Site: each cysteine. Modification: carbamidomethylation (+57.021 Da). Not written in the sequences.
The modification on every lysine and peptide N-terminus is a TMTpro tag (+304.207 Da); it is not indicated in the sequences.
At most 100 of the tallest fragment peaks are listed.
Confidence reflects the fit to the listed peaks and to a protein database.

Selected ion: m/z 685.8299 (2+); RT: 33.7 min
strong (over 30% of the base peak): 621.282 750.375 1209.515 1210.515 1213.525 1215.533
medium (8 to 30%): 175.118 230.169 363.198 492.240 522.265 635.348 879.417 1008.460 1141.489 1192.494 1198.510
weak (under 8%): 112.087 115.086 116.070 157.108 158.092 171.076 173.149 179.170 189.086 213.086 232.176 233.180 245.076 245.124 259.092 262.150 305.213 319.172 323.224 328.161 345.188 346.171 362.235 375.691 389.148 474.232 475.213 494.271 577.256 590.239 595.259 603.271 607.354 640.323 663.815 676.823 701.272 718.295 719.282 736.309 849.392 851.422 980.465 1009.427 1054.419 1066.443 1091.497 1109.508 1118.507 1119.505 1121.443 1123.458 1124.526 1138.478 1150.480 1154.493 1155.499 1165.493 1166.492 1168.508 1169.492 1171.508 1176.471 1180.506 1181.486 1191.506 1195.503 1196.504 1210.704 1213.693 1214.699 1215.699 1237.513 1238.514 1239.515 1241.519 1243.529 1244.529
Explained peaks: 112.087 imm. R-NH3 | 157.108 y1-H2O | 158.092 y1-NH3 | 175.118 y1 | 245.124 y2-NH3 | 262.150 y2 | 305.213 tag ion | 345.188 y3-H2O | 346.171 y3-NH3 | 362.235 b1 | 363.198 y3 | 389.148 internal CLD | 474.232 y4-H2O | 475.213 y4-NH3 | 492.240 y4 | 494.271 a2 | 522.265 b2 | 603.271 y5-H2O | 607.354 a3 | 621.282 y5 | 635.348 b3 | 676.823 p-H2O++ | 718.295 y6-H2O | 719.282 y6-NH3 | 736.309 y6 | 750.375 b4 | 849.392 y7 | 851.422 a5 | 879.417 b5 | 980.465 a6 | 1008.460 b6 | 1009.427 y8 | 1091.497 b7-H2O | 1109.508 b7
ID: GCLDEETSR, probability 99%
Mods: only the fixed ones
Formula: C48[13C]7H92N14[15N]2O22S
Bond coverage: 8 of 8
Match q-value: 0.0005
Species: Homo sapiens
Measured neutral mass: 1369.645 Da

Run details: Sample source (organism): Homo sapiens. Digested with trypsin. The fragmentation method was HCD, and the measurements were made on Orbitrap Exploris 480.